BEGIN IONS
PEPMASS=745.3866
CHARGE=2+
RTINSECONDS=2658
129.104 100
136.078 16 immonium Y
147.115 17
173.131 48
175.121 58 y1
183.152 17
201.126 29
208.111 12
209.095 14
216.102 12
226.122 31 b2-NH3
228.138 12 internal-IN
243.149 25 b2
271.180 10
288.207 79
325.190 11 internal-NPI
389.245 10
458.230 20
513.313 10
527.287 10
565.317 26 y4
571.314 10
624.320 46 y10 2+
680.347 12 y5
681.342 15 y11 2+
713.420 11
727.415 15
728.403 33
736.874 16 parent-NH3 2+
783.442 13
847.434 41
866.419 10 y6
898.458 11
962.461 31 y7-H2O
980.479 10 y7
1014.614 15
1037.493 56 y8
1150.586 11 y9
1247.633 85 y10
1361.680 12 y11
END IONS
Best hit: KNPIGNWDYINR
Assignment confidence: highly likely
Runners-up: none found
Modifications: none
Calculated mass: 1488.7474 Da
Matched intensity: 47%
Cleavages seen: 9 of 11
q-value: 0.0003
Neutral mass: 1488.759 Da
Order not fixed by the main ion series: Y9-N11

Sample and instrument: Conditions of this sample: material: bacterial cells; medium: meat simulation medium; time: exponential growth phase. The protein sample was treated with trypsin for digestion. The instrument in this experiment was Q Exactive HF-X; ions were fragmented by HCD.